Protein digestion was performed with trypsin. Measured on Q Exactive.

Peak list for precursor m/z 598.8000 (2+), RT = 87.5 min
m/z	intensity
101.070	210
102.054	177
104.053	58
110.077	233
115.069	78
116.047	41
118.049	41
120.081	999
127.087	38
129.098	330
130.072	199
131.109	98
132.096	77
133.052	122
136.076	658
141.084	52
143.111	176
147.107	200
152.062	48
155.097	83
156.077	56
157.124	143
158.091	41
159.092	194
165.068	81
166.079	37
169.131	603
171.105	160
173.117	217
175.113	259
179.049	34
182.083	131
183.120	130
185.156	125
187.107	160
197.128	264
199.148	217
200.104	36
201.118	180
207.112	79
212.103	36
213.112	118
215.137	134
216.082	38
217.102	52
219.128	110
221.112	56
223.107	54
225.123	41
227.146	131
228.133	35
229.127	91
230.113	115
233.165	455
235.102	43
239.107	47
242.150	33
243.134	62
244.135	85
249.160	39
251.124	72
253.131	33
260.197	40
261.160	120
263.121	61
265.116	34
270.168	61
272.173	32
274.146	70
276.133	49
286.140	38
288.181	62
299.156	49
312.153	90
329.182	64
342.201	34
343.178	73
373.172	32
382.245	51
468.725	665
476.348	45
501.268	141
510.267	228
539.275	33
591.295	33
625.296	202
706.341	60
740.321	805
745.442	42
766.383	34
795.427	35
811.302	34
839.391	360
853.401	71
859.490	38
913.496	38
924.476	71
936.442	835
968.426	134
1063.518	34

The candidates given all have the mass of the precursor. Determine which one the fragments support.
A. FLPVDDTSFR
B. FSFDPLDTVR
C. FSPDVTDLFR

Answer: A, FLPVDDTSFR. Tally of matched b and y ions: 7 for A, 0 for B and 0 for C.

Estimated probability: 99%
Fragment assignments: {"imm F": 120.081, "y1-NH3": 158.091, "a2": 233.165, "b2": 261.160, "internal-PVD": 312.153, "y8²⁺": 468.725, "y4": 510.267, "y5": 625.296, "y6": 740.321, "y7": 839.391, "y8": 936.442}